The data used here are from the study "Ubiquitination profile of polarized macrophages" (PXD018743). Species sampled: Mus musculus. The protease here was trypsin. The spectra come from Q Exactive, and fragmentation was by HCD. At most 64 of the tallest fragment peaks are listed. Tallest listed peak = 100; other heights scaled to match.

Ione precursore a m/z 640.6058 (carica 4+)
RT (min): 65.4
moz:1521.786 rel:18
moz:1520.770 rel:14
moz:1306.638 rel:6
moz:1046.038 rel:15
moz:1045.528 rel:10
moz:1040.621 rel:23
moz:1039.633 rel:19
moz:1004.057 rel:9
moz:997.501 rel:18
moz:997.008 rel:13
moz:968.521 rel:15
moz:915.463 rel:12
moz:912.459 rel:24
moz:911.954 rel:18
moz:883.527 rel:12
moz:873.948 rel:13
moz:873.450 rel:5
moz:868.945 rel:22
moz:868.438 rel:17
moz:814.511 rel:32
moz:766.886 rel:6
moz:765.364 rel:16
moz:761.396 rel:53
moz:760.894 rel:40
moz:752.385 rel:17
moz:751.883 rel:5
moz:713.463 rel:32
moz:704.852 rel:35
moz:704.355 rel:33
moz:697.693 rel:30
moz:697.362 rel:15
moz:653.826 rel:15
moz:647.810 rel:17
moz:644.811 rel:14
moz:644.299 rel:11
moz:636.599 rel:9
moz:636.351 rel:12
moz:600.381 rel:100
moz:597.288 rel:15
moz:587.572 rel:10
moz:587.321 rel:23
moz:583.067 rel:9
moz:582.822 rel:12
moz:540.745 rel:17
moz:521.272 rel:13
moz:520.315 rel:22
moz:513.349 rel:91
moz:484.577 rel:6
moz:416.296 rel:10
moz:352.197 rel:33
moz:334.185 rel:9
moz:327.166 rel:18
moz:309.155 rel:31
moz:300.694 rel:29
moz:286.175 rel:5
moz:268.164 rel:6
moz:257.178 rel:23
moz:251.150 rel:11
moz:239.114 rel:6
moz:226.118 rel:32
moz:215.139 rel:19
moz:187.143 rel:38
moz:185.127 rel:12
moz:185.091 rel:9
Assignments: y3 at 416.296; y4 at 513.349; y4^2 at 257.178; y5 at 600.381; y5^2 at 300.694; y6 at 713.463; y7 at 814.511; y9^2 at 520.315; b2 at 215.139; b3 at 352.197; b11^2 at 647.810; b12^2 at 704.355; b13 at 1520.770; b13^2 at 760.894; b15^2 at 873.450; b3-18 at 334.185; b13-18^2 at 751.883; b13-17^2 at 752.385; b16-17^2 at 915.463; a2 at 187.143; p-17^4 at 636.351; internal SP at 185.091; internal PQ at 226.118; internal HT at 239.114; internal LH at 251.150; internal PQT-18 at 309.155; internal PQT at 327.166; p-17^4 isotope at 636.599; b12^2 isotope at 704.852; b13^2 isotope at 761.396; b13 isotope at 1521.786
Proposed peptide: TLHTTASNW[+31.9898]LHLIPQTLSPLKR (35%)